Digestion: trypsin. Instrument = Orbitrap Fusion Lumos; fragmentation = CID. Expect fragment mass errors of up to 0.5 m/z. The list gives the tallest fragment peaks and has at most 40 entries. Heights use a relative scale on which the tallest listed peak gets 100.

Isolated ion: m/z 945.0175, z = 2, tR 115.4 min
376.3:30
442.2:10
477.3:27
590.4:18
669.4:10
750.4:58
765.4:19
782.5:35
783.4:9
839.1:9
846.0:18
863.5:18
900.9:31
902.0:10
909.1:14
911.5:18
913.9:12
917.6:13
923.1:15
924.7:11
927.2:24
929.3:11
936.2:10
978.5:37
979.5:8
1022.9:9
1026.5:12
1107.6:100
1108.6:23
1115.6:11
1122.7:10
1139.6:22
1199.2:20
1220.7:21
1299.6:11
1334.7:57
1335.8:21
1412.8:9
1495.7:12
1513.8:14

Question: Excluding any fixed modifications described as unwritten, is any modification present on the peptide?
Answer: Yes. Modification entry: carbamidomethylation on C11 and a TMT 6/10/11-plex tag on K14.

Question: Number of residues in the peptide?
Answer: A total of 14 residues.

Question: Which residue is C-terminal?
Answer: It is lysine (K).

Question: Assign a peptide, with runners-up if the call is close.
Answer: {"VVNEINIEDLC(+57.02)LTK(+229.16)": "99%"}

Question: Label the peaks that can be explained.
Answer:
m/z 1107.6: y7
m/z 750.4: y4
m/z 1334.7: y9
m/z 978.5: y6
m/z 782.5: b7
m/z 376.3: y1
m/z 477.3: y2
m/z 1108.6: y7 isotope
m/z 1139.6: b10
m/z 1335.8: y9 isotope
m/z 1220.7: y8
m/z 765.4: b7-NH3
m/z 846.0: y12++
m/z 863.5: y5
m/z 590.4: y3
m/z 911.5: b8
m/z 1513.8: b13
m/z 1495.7: b13-H2O
m/z 1026.5: b9
m/z 1299.6: b11
m/z 442.2: b4
m/z 669.4: b6
m/z 936.2: p-H2O++
m/z 1412.8: b12
m/z 783.4: b7 isotope
m/z 979.5: y6 isotope

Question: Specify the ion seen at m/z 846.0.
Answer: m/z 846.0 is y12++: the last 12 residues (NEINIEDLCLTK), charge 2+.